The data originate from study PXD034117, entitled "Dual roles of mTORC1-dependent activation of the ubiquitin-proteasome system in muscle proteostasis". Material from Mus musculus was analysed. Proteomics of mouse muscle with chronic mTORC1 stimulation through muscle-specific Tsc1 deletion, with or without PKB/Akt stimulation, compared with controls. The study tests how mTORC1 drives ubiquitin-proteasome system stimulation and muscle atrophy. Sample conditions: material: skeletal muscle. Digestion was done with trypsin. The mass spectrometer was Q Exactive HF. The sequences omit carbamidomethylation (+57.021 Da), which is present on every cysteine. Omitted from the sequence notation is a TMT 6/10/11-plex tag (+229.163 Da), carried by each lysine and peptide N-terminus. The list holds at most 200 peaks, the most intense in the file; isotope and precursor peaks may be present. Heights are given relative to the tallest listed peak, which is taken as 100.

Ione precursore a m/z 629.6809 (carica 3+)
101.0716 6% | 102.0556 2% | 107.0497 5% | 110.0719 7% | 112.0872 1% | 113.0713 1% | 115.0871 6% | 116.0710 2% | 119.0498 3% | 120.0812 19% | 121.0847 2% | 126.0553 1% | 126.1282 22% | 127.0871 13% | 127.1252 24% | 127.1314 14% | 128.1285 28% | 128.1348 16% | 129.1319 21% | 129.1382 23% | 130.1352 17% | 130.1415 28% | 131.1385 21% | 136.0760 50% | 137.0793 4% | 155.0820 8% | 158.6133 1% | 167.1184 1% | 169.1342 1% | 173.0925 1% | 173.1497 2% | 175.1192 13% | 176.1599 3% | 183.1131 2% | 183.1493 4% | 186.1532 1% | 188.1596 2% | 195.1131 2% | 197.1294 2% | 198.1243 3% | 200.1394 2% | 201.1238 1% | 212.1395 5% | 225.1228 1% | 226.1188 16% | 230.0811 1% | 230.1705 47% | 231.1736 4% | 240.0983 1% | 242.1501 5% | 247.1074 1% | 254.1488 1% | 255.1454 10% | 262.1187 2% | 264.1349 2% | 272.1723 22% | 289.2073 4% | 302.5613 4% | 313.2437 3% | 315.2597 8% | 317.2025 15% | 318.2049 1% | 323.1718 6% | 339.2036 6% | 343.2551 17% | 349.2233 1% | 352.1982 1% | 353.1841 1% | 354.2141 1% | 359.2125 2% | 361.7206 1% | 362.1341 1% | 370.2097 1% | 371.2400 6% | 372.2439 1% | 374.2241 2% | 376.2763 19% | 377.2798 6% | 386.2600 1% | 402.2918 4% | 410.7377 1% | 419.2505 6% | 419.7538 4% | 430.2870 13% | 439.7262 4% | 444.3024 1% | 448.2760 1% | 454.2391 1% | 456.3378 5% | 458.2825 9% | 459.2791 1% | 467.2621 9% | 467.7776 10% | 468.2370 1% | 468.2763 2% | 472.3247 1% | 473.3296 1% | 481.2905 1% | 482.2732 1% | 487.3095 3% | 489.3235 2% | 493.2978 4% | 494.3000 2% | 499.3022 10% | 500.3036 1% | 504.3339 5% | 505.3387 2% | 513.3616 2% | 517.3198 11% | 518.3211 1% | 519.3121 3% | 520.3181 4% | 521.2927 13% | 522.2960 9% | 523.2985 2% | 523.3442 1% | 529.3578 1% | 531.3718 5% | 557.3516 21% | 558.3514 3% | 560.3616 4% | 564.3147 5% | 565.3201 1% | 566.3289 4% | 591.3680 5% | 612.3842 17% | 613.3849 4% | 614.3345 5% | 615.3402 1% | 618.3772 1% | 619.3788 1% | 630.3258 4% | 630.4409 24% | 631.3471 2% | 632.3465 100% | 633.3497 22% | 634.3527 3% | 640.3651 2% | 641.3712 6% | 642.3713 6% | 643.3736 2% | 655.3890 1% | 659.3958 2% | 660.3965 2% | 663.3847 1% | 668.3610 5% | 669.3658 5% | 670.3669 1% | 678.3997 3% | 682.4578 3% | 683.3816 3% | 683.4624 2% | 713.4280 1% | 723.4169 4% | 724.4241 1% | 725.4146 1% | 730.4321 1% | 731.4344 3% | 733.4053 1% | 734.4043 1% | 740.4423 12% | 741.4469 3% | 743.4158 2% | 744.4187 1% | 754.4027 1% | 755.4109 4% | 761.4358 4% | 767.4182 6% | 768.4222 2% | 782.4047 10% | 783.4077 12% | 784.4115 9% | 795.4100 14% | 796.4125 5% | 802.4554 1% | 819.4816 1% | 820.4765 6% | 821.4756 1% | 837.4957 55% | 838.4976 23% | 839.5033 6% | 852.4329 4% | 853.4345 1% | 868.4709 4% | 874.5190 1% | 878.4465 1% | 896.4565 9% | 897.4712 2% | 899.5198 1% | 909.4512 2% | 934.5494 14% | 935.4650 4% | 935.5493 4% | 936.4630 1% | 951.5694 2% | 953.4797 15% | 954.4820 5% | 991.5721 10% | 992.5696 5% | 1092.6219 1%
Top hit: SLSDYTGPPQLQVPR (confidence 0.99)
Modified residues: only the fixed ones
Molecular formula: C81[13C]4H136N21[15N]O26
Calculated mass: 1886.0101 Da
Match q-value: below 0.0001
From protein: Supervillin (Svil, Q8K4L3)
Protein's organism: Mus musculus
Residues whose order the peaks leave open: none
Ion assignments: 632.35 b4, 837.50 y7, 136.08 immonium Y, 230.17 cleaved tag, 128.13 reporter, 130.14 reporter, 127.13 reporter, 838.50 y7 isotope, 129.14 reporter, 633.35 b4 isotope, 126.13 reporter, 272.17 y2, 129.13 reporter, 131.14 reporter, 130.14 reporter, 612.38 y5, 128.13 reporter, 226.12 int PQ, 317.20 b1, 953.48 b7, 795.41 b5, 127.13 reporter, 934.55 y8, 127.09 int GP-CO, 175.12 y1, 430.29 b2, 740.44 y6, 517.32 b3, 467.78 y8^2+, 255.15 y2-NH3, 991.57 y9, 499.30 y4, 896.46 b6, 467.26 int PQLQ, 155.08 int GP, 371.24 y3, 419.25 y7^2+, 101.07 immonium Q, 767.42 a5, 339.20 int PQL, 820.48 y7-NH3, 323.17 int PPQ, 839.50 y7 2nd isotope, 564.31 int PPQLQ, 796.41 b5 isotope, 992.57 y9 isotope, 242.15 int QL, 954.48 b7 isotope, 614.33 b4-H2O, 402.29 a2, 935.55 y8 isotope, 723.42 y6-NH3, 231.17 cleaved tag isotope, 613.38 y5 isotope, 566.33 int PQLQV, 289.21 a1, 137.08 immonium Y isotope, 935.47 b7-H2O, 419.75 y7^2+ isotope, 741.45 y6 isotope, 198.12 int PQ-CO, 634.35 b4 2nd isotope, 197.13 int VP, 195.11 int PP, 489.32 a3, 183.11 int LS-H2O, 468.28 y8^2+ isotope, 768.42 a5 isotope, 821.48 y7-NH3 isotope, 112.09 immonium R-NH3, 318.20 b1 isotope, 878.45 b6-H2O, 565.32 int PPQLQ isotope, 936.46 b7-H2O isotope, 1092.62 y10, 370.21 int QLQ, 724.42 y6-NH3 isotope, 410.74 y7-NH3^2+, 518.32 b3 isotope, 500.30 y4 isotope, 354.21 y3-NH3, 167.12 int PP-CO, 353.18 int TGPP, 482.27 y4-NH3, 481.29 y4-H2O, 169.13 int VP-CO, 615.34 b4-H2O isotope, 663.38 int PPQLQV, 372.24 y3 isotope, 201.12 int LS
Probable co-eluting peptide: SGFFNLQEDNQK (3+, m/z 629.00): 374.22 b2, 376.28 y1, 504.33 y2, 521.29 b3, 618.38 y3, 668.36 b4, 733.41 y4, 782.40 b5